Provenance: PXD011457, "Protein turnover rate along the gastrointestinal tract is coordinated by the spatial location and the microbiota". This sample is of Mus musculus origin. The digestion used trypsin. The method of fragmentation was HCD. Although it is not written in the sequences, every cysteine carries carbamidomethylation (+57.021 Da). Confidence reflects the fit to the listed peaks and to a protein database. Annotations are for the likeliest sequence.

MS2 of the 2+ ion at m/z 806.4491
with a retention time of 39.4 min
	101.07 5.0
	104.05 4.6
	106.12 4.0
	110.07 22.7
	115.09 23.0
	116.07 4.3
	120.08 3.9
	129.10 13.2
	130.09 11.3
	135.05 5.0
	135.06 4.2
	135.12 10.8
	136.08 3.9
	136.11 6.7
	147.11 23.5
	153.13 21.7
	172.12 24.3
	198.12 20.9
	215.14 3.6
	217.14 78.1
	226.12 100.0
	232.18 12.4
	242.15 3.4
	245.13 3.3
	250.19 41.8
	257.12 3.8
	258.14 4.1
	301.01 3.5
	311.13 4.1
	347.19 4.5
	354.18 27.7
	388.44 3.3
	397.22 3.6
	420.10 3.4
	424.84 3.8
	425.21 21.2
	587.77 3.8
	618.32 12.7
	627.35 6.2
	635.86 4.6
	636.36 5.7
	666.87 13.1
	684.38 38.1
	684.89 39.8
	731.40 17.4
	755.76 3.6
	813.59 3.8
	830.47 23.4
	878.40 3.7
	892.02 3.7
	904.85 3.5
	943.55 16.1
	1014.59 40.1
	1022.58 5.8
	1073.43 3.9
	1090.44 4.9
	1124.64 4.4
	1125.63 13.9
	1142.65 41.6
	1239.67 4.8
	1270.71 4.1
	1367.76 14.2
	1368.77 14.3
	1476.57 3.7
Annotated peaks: Imm-Q 101.07, Imm-M 104.05, y1-H2O 129.10, y1-NH3 130.09, y1 147.11, internal PQ-CO 198.12, a2 217.14, internal PQ 226.12, b2 245.13, internal QQ 257.12, y2-H2O 258.14, y3 347.19, internal PQQ 354.18, internal PQQA 425.21, y5 618.32, y11-NH3 2+ 627.35, y11 2+ 635.86, y11 2+ M+1 636.36, y12 2+ 684.38, y12 2+ M+1 684.89, y6 731.40, y7 830.47, y8 943.55, y9 1014.59, y10-H2O 1124.64, y10-NH3 1125.63, y10 1142.65, y11 1270.71, y12 1367.76, y12 M+1 1368.77
Candidate sequences:
1. MIPQQALVIRDAEK | 99%
Modified residues: none | Monoisotopic mass: 1610.8814 Da | Mass error: +1.4 ppm | Precursor neutral mass: 1610.884 Da | Residues whose order the peaks leave open: M1-I2, R10-D11, A12-E13